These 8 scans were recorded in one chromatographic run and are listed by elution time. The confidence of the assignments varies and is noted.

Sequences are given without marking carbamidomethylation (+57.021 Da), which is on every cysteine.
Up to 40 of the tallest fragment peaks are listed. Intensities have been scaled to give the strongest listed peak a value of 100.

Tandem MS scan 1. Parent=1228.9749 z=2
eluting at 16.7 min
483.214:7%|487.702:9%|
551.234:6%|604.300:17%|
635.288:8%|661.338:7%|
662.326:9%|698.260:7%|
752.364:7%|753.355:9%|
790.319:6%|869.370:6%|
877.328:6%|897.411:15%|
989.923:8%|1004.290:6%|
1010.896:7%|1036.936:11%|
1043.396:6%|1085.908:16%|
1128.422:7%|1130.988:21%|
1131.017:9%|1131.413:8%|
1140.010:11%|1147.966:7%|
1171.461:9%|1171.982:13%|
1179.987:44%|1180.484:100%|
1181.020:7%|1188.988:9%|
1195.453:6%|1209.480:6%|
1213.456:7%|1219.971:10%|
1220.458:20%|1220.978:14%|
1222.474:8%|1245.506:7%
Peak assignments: y6+ = 604.300, b6+ = 635.288, y7+ = 661.338, y20-H3PO4++ = 1036.936, y20++ = 1085.908, precursor-H3PO4++ = 1179.987, precursor-H3PO4++ 13C = 1180.484, precursor-H2O++ = 1219.971, precursor-NH3++ = 1220.458
Likeliest peptide: GQTPNHNQQDGDS[+79.9663]GS[+79.9663]LGSPSASR (confidence 30%); alternatively GQTPNHNQQDGDS[+79.9663]GSLGS[+79.9663]PSASR (confidence 10%); alternatively anything else (confidence 60%)

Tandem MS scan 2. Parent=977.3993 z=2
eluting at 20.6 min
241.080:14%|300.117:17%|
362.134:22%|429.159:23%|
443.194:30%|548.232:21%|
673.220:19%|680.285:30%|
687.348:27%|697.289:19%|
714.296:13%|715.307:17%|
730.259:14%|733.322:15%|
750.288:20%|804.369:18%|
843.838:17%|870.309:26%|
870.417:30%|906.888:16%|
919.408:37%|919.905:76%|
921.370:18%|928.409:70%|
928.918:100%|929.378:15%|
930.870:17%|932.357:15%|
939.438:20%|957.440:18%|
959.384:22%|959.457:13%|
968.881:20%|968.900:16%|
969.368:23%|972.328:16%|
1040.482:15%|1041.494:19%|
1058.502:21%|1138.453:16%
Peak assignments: b3-H2O+ = 362.134, b6-H2O+ = 697.289, y13++ = 714.296, b6+ = 715.307, y15-NH3++ = 843.838, y8+ = 870.417, precursor-H3PO4++ = 928.409, precursor-H3PO4++ 13C = 928.918, y9-H3PO4+ = 939.438, precursor-NH3++ = 968.881, y10-H3PO4+ = 1040.482, y10+ = 1138.453
Likeliest peptide: YSEFTSTTS[+79.9663]GTGHNQTR (confidence 40%); alternatively YSEFTS[+79.9663]TTSGTGHNQTR (confidence 20%); alternatively YSEFTSTT[+79.9663]SGTGHNQTR (confidence 10%); alternatively YSEFTST[+79.9663]TSGTGHNQTR (confidence 5%); alternatively anything else (confidence 25%)

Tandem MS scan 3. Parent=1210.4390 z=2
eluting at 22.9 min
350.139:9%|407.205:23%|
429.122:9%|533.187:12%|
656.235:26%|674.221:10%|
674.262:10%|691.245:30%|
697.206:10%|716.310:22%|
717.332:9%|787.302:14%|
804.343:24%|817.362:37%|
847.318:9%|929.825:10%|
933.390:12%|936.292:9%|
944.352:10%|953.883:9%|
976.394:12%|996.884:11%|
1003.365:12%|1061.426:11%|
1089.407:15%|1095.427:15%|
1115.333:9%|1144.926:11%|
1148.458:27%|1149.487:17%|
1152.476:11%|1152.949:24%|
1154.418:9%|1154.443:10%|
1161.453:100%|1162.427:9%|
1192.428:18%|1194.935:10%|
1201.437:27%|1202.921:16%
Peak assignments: y3+ = 407.205, b5+ = 533.187, b7-NH3+ = 674.221, b7+ = 691.245, y6+ = 716.310, b8-NH3+ = 787.302, b8+ = 804.343, y7+ = 817.362, y17++ = 944.352, b10+ = 976.394, y9+ = 1061.426, y21-NH3++ = 1144.926, y10+ = 1148.458, precursor-H3PO4++ = 1161.453, precursor-H2O++ = 1201.437
Likeliest peptide: NESSDSALGDS[+79.9663]ESEDTGHDMTR (confidence 85%); alternatively NESSDSALGDSES[+79.9663]EDTGHDMTR (confidence 5%)

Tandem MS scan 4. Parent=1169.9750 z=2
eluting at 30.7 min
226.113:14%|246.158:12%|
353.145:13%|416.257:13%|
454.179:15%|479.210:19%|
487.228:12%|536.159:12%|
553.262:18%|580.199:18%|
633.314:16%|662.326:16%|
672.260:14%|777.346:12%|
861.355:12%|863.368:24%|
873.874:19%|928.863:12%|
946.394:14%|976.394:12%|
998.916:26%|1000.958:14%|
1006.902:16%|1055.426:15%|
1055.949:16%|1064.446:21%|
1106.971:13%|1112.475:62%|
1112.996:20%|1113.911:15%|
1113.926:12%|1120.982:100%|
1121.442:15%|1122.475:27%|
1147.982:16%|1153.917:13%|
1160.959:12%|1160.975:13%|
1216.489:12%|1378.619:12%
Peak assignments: y5+ = 633.314, b6+ = 662.326, b7+ = 777.346, y7+ = 863.368, y19-H3PO4++ = 1064.446, precursor-H3PO4++ = 1120.982, precursor-H2O++ = 1160.975, b13-H3PO4+ = 1378.619
Likeliest peptide: LPQDHADSCVVSS[+79.9663]DDEELSR (confidence 45%); alternatively LPQDHADS[+79.9663]CVVSSDDEELSR (confidence 25%); alternatively LPQDHADSCVVS[+79.9663]SDDEELSR (confidence 20%)

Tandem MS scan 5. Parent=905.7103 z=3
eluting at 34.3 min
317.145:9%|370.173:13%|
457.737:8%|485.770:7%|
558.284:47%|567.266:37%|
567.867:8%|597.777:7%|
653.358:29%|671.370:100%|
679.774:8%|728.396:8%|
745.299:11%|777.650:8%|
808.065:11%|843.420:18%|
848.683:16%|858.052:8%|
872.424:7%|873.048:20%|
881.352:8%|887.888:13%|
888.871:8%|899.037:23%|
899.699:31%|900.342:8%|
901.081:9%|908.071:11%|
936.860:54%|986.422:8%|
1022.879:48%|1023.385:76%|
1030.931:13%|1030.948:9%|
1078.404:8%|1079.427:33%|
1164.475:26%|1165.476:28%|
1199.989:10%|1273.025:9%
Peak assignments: b4+ = 317.145, b5-H2O+ = 370.173, b7+ = 558.284, y10++ = 567.266, b8-H2O+ = 653.358, b8+ = 671.370, b9+ = 728.396, b10+ = 843.420, precursor-H3PO4+++ = 873.048, y16-H3PO4++ = 887.888, precursor-H2O+++ = 899.699, y16++ = 936.860, y18++ = 1022.879, y18++ 13C = 1023.385, y19++ = 1079.427, y21++ = 1164.475, y22++ = 1199.989
Likeliest peptide: ATGSAGLLGDPECEGS[+79.9663]PPEHSPEQGR (confidence 75%); alternatively ATGSAGLLGDPECEGSPPEHS[+79.9663]PEQGR (confidence 15%)

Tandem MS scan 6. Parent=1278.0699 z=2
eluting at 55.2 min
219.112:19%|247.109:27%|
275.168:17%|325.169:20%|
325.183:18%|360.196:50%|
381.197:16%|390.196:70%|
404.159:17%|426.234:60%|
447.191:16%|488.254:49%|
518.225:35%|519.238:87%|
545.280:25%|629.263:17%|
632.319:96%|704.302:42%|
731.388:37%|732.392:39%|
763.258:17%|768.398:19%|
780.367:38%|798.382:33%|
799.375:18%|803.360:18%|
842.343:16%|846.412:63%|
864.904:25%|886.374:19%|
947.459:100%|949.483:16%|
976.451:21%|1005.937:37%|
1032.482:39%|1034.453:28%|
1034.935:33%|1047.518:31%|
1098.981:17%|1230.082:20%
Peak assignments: a2+ = 219.112, b2+ = 247.109, y2+ = 275.168, b3+ = 360.196, y3+ = 390.196, int. MVTD = 447.191, b4+ = 488.254, y4+ = 519.238, b5+ = 545.280, y5+ = 632.319, y6+ = 731.388, b8-H3PO4+ = 798.382, y7+ = 846.412, y16-H3PO4++ = 864.904, y8+ = 947.459, y18++ = 1005.937, y19++ = 1034.453
Likeliest peptide: M[+15.9949]VIQGPSS[+79.9663]PQGEAMVTDVLEDQK (confidence 95%)

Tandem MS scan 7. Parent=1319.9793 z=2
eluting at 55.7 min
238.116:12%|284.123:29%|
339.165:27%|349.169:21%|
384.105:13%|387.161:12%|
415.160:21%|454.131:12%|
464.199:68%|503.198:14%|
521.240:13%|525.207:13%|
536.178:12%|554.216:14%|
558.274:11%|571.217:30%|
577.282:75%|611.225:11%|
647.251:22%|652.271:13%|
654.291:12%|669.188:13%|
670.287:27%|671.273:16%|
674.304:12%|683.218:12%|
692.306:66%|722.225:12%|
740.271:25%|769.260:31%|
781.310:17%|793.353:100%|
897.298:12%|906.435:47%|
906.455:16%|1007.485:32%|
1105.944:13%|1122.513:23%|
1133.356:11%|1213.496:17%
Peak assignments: b3-H3PO4+ = 284.123, y3+ = 349.169, b4-H3PO4+ = 415.160, y4+ = 464.199, y5+ = 577.282, b6-H3PO4+ = 669.188, y6-H2O+ = 674.304, y6+ = 692.306, y7+ = 793.353, b8-H3PO4+ = 897.298, y8+ = 906.435, y9+ = 1007.485, y10+ = 1122.513
Likeliest peptide: VDS[+79.9663]MSS[+79.9663]VEEDDYDTLTDIDSDK (confidence 55%); alternatively VDS[+79.9663]MS[+79.9663]SVEEDDYDTLTDIDSDK (confidence 30%); alternatively VDSMS[+79.9663]S[+79.9663]VEEDDYDTLTDIDSDK (confidence 10%)

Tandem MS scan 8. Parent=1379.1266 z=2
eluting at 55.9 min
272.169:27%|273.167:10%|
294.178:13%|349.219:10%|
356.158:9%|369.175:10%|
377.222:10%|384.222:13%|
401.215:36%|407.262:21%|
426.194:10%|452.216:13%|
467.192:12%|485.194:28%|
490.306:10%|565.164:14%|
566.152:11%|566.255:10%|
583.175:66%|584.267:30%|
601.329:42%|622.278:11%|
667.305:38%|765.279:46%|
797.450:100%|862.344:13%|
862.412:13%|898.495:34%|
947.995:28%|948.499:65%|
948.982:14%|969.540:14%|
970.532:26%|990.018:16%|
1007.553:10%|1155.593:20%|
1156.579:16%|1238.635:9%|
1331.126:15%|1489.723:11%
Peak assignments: y2+ = 272.169, b4-H3PO4+ = 356.158, y3+ = 401.215, int. PPVL = 407.262, b5-H3PO4+ = 485.194, b5-H2O+ = 565.164, b5-NH3+ = 566.152, b5+ = 583.175, b6-H3PO4+ = 584.267, y5+ = 601.329, b7-H3PO4+ = 765.279, y7+ = 797.450, b8-H3PO4+ = 862.344, y8+ = 898.495, y18++ = 947.995, y9+ = 969.540, y11+ = 1155.593, y12-CH4SO+ = 1238.635
Likeliest peptide: TNS[+79.9663]AEVT[+79.9663]PPVLSVM[+15.9949]GEATPVSIEPR (confidence 50%); alternatively T[+79.9663]NSAEVT[+79.9663]PPVLSVM[+15.9949]GEATPVSIEPR (confidence 45%)

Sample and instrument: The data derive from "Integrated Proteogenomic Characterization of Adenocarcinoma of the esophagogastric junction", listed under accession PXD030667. The biological source of the sample is Homo sapiens. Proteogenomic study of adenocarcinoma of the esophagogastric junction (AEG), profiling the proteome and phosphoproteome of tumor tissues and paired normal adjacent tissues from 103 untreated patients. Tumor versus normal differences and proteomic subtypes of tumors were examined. Cleavage enzyme: trypsin. These spectra were measured on autoflex.